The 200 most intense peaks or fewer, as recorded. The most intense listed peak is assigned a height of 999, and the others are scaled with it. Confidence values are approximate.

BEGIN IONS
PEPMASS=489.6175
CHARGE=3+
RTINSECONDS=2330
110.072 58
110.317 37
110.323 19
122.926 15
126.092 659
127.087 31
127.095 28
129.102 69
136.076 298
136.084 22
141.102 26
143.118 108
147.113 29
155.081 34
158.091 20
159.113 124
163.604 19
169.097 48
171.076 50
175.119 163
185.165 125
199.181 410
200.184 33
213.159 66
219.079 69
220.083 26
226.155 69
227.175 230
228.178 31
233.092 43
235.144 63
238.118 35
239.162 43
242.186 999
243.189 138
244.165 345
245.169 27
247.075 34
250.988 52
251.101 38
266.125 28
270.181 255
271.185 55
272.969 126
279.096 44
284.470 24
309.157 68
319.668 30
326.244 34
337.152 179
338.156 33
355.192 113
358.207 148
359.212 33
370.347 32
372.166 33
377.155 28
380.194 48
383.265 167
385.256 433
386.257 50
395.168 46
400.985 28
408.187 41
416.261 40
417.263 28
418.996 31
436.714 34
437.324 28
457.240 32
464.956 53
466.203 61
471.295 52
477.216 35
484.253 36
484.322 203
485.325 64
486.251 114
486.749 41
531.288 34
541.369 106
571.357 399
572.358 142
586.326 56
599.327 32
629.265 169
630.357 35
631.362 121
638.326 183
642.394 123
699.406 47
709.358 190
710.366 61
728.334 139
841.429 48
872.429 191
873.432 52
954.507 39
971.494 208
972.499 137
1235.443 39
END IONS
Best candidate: [Acetyl]-KVLIVYAHQEPK (0.50) or K[Acetyl]VLIVYAHQEPK (0.45)
The doubt is over which residue is modified.
From protein: Ribosyldihydronicotinamide dehydrogenase [quinone] (NQO2, P16083) | Residues: 5-16 | Protein's organism: Homo sapiens | Neutral mass: 1465.831 Da
Assigned peaks for the leading candidate:
  147.113 y(1)
  244.165 y(2)
  638.326 y(5)
  319.668 y(5)++
  709.358 y(6)
  872.429 y(7)
  436.714 y(7)++
  971.494 y(8)
  486.251 y(8)++
  270.181 b(2)
  383.265 b(3)
  129.102 y(1)-H2O
  226.155 y(2)-H2O
  143.118 a(1)
  242.186 a(2)
  326.244 internal-VLI
  372.166 internal-YAH
  377.155 internal-HQE-H2O
  395.168 internal-HQE
  466.203 internal-AHQE
  110.072 imm H
  136.076 imm Y
  243.189 a(2) 13C
  245.169 y(2) 13C
  271.185 b(2) 13C
  486.749 y(8)++ 13C
  710.366 y(6) 13C
  873.432 y(7) 13C
  972.499 y(8) 13C

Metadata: The specimen is from Homo sapiens. Proteins were cut into peptides with trypsin. The fragmentation method was HCD.